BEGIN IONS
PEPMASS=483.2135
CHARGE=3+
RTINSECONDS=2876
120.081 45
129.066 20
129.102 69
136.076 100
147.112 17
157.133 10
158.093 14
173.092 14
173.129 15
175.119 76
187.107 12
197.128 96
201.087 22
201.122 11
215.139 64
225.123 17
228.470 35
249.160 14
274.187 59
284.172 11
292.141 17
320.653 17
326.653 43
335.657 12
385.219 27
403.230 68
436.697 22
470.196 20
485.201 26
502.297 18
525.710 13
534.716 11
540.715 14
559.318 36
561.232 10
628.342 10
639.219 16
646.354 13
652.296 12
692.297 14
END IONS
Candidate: unassigned
Neutral mass: 1446.619 Da

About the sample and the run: Sample source (organism): Homo sapiens. Sample conditions: strain: HEK-293T; material: nuclear extract; extract: mNeonGreen-Trap immunoprecipitation. Peptides were generated by digestion with trypsin. The fragmentation method was HCD, and the measurements were made on Orbitrap Exploris 480.